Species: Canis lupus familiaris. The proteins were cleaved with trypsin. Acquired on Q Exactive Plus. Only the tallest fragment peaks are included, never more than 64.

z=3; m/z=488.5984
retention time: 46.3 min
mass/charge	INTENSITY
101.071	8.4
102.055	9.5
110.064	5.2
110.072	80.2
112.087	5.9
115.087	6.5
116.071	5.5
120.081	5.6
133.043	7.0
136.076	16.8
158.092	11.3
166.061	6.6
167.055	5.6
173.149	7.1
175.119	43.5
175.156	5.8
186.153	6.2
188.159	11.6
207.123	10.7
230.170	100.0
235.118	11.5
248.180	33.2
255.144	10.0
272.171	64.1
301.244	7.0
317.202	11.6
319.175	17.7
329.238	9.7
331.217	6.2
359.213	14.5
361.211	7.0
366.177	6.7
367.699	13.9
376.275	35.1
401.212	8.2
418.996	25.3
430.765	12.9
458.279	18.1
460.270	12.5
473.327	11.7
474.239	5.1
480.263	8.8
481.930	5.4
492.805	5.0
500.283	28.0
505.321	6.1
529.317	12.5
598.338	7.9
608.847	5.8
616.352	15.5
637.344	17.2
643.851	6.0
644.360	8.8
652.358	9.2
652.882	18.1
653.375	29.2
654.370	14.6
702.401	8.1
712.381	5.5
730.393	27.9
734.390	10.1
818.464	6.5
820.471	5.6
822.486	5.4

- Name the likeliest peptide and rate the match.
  {"(+229.16)-VEASNPHVEPR": "very strong"}

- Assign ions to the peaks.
  m/z 230.170: tag ion
m/z 110.072: imm H
m/z 272.171: y2
m/z 175.119: y1
m/z 500.283: y4
m/z 730.393: b5
m/z 458.279: b2
m/z 319.175: y5 2+
m/z 637.344: y5
m/z 616.352: b4
m/z 367.699: y6 2+
m/z 529.317: b3
m/z 235.118: internal-PH
m/z 158.092: y1-NH3
m/z 207.123: internal-PH-CO
m/z 734.390: y6
m/z 255.144: y2-NH3
m/z 329.238: b1
m/z 102.055: imm E
m/z 401.212: y3
m/z 702.401: a5
m/z 598.338: b4-H2O
m/z 301.244: a1
m/z 366.177: internal-HVE
m/z 112.087: imm R-NH3
m/z 712.381: b5-H2O
m/z 474.239: b7-NH3 2+

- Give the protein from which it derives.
  Cadherin-6 (A0A8C0NRM5), residues 499 to 509; number of other genes with the same peptide: 4.

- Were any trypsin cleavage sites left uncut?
  Zero.